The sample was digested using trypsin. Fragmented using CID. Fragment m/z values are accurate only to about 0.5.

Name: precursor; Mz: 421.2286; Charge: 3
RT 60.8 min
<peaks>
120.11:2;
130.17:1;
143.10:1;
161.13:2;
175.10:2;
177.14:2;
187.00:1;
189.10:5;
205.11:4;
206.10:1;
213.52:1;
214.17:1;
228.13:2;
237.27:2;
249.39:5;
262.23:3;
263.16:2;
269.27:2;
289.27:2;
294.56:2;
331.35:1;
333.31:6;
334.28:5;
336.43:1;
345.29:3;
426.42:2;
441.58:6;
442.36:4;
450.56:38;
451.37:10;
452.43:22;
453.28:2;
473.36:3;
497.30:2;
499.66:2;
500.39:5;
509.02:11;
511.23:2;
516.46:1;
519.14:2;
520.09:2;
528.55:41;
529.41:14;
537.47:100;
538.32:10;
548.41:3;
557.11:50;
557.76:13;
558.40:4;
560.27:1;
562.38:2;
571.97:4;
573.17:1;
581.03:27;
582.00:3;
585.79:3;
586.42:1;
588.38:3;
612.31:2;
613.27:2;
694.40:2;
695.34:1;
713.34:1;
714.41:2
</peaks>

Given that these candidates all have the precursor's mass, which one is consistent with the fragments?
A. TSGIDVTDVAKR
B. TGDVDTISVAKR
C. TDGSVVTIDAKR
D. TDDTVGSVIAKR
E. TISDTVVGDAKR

Best fit: A
Matches (b and y ions) = 12 for A, 5 for B, 3 for C, 3 for D and 2 for E.

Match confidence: confident, 99%
Assignments: y10++ 537.47, y10-H2O++ 528.55, y11++ 581.03, y8++ 452.43, y9++ 509.02, b2+ 189.10, y5+ 588.38, y4+ 473.36, y6++ 345.29, a2+ 161.13, y1+ 175.10